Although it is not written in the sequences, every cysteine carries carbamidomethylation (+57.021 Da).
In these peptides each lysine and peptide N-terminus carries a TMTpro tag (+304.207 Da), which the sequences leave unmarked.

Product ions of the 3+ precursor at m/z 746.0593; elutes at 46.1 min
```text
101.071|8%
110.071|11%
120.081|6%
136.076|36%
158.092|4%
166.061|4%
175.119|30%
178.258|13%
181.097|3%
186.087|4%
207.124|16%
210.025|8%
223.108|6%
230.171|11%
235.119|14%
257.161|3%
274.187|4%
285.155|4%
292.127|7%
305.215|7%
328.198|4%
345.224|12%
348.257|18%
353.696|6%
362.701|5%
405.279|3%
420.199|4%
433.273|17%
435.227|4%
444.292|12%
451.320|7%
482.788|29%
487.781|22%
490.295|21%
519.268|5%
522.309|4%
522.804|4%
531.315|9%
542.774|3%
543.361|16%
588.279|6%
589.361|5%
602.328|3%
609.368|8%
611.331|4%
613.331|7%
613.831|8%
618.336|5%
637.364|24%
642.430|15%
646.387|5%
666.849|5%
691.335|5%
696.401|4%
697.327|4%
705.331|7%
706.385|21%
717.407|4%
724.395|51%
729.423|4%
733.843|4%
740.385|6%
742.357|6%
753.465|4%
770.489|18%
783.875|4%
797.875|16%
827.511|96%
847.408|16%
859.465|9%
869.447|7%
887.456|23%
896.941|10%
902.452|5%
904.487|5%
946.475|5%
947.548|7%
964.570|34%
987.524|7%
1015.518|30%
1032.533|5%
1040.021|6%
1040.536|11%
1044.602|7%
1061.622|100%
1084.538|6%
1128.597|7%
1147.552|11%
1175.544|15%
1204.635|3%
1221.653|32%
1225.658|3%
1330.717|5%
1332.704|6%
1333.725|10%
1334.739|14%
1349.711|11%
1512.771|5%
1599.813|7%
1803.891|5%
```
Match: QGFSYQCPHGQVVVAVR
Confidence in the match: near certain
Modifications: only the fixed ones
Theoretical neutral mass: 2235.1543 Da
Error: +0.8 ppm
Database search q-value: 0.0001
From protein: Dermatopontin (Dpt, Q9QZZ6)
Protein positions: 44-60
Order not fixed by the main ion series: none
Explained peaks:
ion	m/z
Q immonium	101.071
H immonium	110.071
F immonium	120.081
Y immonium	136.076
y1-17	158.092
y1	175.119
internal GQ	186.087
internal PH-28	207.124
internal PH	235.119
y2-17	257.161
y2	274.187
internal GQV	285.155
internal YQ	292.127
cleaved tag	305.215
y3-17	328.198
y3	345.224
a1	405.279
internal PHGQ	420.199
b1	433.273
y4	444.292
y9^2	482.788
b2	490.295
internal PHGQV	519.268
y10-17^2	522.804
y10^2	531.315
y5	543.361
a3	609.368
y11^2	611.331
internal PHGQVV	618.336
b3	637.364
y6	642.430
y12-17^2	666.849
a4	696.401
b9^2	705.331
b4-18	706.385
b4	724.395
b10^2	733.843
parent-17^3	740.385
y7-17	753.465
y7	770.489
b11^2	797.875
y8	827.511
b12^2	847.408
a5	859.465
b5-18	869.447
b5	887.456
b13^2	896.941
y16^2	902.452
b14^2	946.475
y9-17	947.548
y9	964.570
a6	987.524
b6	1015.518
y10-17	1044.602
y10	1061.622
a7	1147.552
b7	1175.544
y11-17	1204.635
y11	1221.653
y12	1349.711
y13	1512.771
y14	1599.813
y16	1803.891

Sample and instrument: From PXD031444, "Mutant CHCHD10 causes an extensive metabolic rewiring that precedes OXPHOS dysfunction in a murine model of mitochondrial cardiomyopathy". This sample is of Mus musculus origin. Recorded for this sample: material: heart. The enzyme used for digestion was trypsin. Mass spectrometer: Orbitrap Fusion Lumos. Fragmentation method: HCD.